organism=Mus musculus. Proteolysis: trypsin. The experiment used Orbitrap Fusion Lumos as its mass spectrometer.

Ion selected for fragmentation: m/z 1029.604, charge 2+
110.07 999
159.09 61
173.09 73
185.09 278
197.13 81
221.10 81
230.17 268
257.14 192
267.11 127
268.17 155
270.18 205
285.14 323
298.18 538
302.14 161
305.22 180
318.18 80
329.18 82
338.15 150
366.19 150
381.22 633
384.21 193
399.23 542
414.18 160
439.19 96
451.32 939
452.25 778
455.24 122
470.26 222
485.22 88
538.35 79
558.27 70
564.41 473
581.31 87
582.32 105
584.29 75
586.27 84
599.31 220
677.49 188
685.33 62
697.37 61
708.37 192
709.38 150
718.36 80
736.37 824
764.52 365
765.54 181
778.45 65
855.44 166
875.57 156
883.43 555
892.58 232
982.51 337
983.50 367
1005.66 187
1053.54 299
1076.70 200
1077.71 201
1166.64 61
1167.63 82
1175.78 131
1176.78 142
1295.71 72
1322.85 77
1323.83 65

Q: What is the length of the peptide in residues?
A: Residues: 16.

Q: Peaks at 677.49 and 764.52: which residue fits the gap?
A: The match is serine (S): gap 87.03, residue mass 87.03.

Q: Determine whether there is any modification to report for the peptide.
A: Modified: yes (acetylation on the N-terminus and a TMTpro tag on K16).

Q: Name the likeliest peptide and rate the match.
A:
1. [Acetyl]-AALTAEHFVALQSLLK[TMTpro]: 0.99

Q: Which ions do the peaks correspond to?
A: imm. H 110.07, int(TA) 173.09, b2 185.09, int(HF-CO) 257.14, int(EH) 267.11, a3 270.18, int(HF) 285.14, b3 298.18, int(TAE) 302.14, whole tag 305.22, int(FVA) 318.18, int(LQS) 329.18, int(AEH) 338.15, b4-H2O 381.22, int(HFV) 384.21, b4 399.23, int(EHF) 414.18, int(TAEH) 439.19, y1 451.32, b5-H2O 452.25, int(HFVA) 455.24, b5 470.26, int(AEHF) 485.22, y2 564.41, b6 599.31, y3 677.49, a7 708.37, b7-H2O 718.36, b7 736.37, y4 764.52, a8 855.44, b8 883.43, y5 892.58, b9 982.51, b9 isotope 983.50, y6 1005.66, b10 1053.54, y7 1076.70, y7 isotope 1077.71, b11 1166.64, y8 1175.78, y9 1322.85

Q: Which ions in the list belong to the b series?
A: b2, b3, b4, b5, b6, b7, b8, b9, b10 and b11.

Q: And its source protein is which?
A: COMM domain-containing protein 9 (Commd9, Q8K2Q0), residues 2 to 17.

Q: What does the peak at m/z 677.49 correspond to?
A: The peak at m/z 677.49 is y3: the last 3 residues (LLK), charge 1+.